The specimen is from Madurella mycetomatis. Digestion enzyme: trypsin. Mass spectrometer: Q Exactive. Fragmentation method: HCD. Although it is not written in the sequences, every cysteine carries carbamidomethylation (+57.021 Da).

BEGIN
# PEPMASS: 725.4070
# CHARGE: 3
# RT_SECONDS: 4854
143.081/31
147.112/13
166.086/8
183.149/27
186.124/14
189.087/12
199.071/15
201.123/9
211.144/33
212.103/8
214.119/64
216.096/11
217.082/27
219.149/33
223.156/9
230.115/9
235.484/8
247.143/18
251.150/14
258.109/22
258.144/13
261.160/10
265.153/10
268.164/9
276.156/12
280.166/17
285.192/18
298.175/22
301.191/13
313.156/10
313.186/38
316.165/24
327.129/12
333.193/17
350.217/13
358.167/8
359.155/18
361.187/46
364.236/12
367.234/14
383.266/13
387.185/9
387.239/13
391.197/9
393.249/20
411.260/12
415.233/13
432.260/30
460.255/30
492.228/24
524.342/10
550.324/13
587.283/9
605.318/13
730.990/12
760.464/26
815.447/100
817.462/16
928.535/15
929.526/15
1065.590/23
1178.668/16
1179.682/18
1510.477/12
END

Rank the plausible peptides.
#1 AADTQPLSIVLHIPLISEEK (secure)

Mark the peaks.
y1: 147.112
y2: 276.156
y4: 492.228
y5: 605.318
y7: 815.447
y8: 928.535
y9: 1065.590
y10: 1178.668
b2: 143.081
b3: 258.109
b4: 359.155
y2-H2O: 258.144
y3-H2O: 387.185
a3: 230.115
internal PLS-H2O: 280.166
internal PLS: 298.175
internal VLH: 350.217
internal LHI: 364.236
internal PLSI: 411.260

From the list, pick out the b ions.
b2, b3 and b4.